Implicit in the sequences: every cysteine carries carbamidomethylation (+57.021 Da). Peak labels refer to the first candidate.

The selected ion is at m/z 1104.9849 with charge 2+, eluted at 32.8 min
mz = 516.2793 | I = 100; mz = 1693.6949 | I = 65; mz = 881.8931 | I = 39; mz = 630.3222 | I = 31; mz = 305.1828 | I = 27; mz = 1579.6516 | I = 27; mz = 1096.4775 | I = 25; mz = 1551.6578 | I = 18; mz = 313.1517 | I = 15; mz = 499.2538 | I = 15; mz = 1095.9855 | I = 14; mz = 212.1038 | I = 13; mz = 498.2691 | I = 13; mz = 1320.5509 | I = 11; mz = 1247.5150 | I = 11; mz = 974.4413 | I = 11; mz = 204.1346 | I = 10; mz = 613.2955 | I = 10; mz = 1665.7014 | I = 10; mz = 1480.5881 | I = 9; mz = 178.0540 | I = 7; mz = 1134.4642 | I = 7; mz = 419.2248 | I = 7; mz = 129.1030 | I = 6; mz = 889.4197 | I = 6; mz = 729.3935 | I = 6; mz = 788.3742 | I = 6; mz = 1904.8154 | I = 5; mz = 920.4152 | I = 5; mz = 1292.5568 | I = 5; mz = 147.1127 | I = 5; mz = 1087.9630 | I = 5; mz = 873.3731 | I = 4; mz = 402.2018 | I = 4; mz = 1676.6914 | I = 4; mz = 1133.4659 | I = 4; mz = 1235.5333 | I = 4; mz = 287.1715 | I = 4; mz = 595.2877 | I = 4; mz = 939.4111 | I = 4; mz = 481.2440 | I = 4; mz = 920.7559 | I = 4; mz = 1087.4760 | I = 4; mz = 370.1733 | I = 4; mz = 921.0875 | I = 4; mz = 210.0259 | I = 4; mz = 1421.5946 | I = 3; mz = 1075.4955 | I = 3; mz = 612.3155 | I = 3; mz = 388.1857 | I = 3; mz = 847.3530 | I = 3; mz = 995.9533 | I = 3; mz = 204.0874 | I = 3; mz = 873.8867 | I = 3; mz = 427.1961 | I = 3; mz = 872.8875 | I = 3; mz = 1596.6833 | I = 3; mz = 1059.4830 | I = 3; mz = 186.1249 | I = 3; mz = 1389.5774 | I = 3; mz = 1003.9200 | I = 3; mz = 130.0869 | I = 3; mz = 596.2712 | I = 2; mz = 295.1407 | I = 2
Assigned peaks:
y1 +K: 147.11
y2 +G: 204.13
y3 +T: 305.18
y4 +N: 419.22
y5 +P: 516.28
y6 +N: 630.32
y7 +V: 729.39
y8 +C: 889.42
y9 +W: 1075.50
y10 +C: 1235.53
y12 +GE: 1421.59
y15++ +GQR: 881.89
y16++ +N(deam): 939.41
y17++ +L: 995.95
b7: 788.37
b9 +GE: 974.44
b10 +C: 1134.46
b11 +W: 1320.55
b12 +C: 1480.59
b13 +V: 1579.65
b14 +N: 1693.69
b14++: 847.35
b16 +PN: 1904.82
y1-H2O: 129.10
y1-NH3: 130.09
y2-H2O: 186.12
y3-H2O: 287.17
y4-NH3: 402.20
y5-H2O: 498.27
y5-NH3: 499.25
y6-H2O: 612.32
y6-NH3: 613.30
y15-H2O++: 872.89
y15-NH3++: 873.37
b14-NH3: 1676.69
a11: 1292.56
a13: 1551.66
a14: 1665.70
prec-H2O++: 1095.99
prec-NH3++: 1096.48
internal NP: 212.10
internal PNT-H2O: 295.14
internal PNT: 313.15
internal PNTG: 370.17
internal NPNT: 427.20
Top candidate: MSLN(deam)GQRGECWCVNPNTGK - 0.90
Modifications: deamidation on N4 | Monoisotopic mass: 2207.9510 Da | Matched intensity: 88% | Bonds covered: 14 of 18 | Source protein: Insulin-like growth factor-binding protein 2 (IGFBP2, P18065) | Protein positions: 274-292 | Precursor neutral mass: 2207.955 Da

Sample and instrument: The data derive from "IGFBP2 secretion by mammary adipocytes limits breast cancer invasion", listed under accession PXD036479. Sample origin: Homo sapiens. Recorded for this sample: material: conditioned medium; extract: GFP-trap immunoprecipitation after DTBP cross-linking. Protein digestion was performed with trypsin. MS2 spectra: HCD, acquired on Q Exactive HF.